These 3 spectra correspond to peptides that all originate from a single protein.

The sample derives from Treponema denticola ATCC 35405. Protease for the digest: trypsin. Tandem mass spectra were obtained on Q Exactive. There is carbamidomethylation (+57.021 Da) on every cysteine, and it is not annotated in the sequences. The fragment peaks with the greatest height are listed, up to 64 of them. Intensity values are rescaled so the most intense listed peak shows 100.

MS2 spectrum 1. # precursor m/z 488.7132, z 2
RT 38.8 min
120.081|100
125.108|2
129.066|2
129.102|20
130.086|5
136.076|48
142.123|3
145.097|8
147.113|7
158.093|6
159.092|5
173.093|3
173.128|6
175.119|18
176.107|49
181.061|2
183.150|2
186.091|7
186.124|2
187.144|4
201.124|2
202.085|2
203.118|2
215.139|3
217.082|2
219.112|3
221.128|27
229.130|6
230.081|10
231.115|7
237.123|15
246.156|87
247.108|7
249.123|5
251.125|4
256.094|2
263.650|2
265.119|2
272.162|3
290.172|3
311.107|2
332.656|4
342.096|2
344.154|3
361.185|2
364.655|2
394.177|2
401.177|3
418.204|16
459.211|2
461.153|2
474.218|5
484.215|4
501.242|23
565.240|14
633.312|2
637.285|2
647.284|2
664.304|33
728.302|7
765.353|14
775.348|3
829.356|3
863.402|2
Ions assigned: [(175.119, "y1"), (246.156, "y2"), (361.185, "y3"), (418.204, "y4"), (565.240, "y5"), (728.302, "y6"), (364.655, "y6 2+"), (829.356, "y7"), (249.123, "b2"), (158.093, "y1-NH3"), (229.130, "y2-NH3"), (344.154, "y3-NH3"), (401.177, "y4-NH3"), (501.242, "y5-CH4SO"), (664.304, "y6-CH4SO"), (332.656, "y6-CH4SO 2+"), (765.353, "y7-CH4SO"), (231.115, "b2-H2O"), (394.177, "b3-H2O"), (221.128, "a2"), (237.123, "TY-CO internal"), (247.108, "TY-H2O internal"), (265.119, "TY internal"), (311.107, "YM(+15.99) internal"), (120.081, "imm F"), (136.076, "imm Y")]
Best candidate: FTYM(+15.99)GDAR
P(correct): 0.99

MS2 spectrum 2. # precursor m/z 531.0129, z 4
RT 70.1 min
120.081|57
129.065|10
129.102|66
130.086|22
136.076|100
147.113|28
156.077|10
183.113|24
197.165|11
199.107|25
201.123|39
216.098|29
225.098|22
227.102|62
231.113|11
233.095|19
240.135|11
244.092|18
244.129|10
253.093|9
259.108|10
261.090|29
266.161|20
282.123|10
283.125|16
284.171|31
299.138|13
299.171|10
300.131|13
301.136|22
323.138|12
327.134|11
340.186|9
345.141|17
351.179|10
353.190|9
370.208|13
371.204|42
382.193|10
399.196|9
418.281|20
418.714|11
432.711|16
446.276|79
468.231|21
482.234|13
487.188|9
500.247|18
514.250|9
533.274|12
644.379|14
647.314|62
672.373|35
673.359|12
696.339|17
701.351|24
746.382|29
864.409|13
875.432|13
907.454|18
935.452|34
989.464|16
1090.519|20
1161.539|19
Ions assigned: [(147.113, "y1"), (284.171, "y2"), (371.204, "y3"), (500.247, "y4"), (647.314, "y5"), (746.382, "y6"), (875.432, "y7"), (989.464, "y8"), (1090.519, "y9"), (446.276, "b4"), (672.373, "b6"), (129.102, "y1-H2O"), (130.086, "y1-NH3"), (266.161, "y2-H2O"), (353.190, "y3-H2O"), (482.234, "y4-H2O"), (418.281, "a4"), (644.379, "a6"), (340.186, "LPE internal"), (345.141, "TNE internal"), (487.188, "PEME internal"), (120.081, "imm F")]
Best candidate: KFGLPEMEVTNEVFESHK
P(correct): 0.99

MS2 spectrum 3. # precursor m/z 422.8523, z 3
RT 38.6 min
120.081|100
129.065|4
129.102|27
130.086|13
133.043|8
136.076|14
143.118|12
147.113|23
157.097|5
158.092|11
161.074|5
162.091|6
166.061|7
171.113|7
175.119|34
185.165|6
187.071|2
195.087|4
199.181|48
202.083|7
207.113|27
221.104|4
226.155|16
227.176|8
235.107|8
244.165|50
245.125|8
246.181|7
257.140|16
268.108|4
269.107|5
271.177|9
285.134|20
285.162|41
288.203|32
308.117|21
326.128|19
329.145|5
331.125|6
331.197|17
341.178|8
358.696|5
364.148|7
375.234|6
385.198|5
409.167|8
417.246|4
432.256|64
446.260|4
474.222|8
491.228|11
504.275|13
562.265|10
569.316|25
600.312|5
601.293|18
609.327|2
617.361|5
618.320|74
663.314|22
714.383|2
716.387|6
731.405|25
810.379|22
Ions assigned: [(147.113, "y1"), (244.165, "y2"), (331.197, "y3"), (491.228, "y4"), (562.265, "y5"), (663.314, "y6"), (810.379, "y7"), (474.222, "y8 2+"), (129.102, "y1-H2O"), (130.086, "y1-NH3"), (226.155, "y2-H2O"), (157.097, "y3-H2O 2+"), (161.074, "a2"), (326.128, "GMH internal"), (120.081, "imm F"), (133.043, "imm C(cam)")]
Best candidate: MGMHFTACSPK
P(correct): 0.99

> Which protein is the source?
Ornithine carbamoyltransferase, catabolic (arcB, Q73P70).

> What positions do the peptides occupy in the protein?
FTYMGDAR (166-173), MGMHFTACSPK (187-197), KFGLPEMEVTNEVFESHK (298-315).

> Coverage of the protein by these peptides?
Of 338 residues, they cover 37 (11%).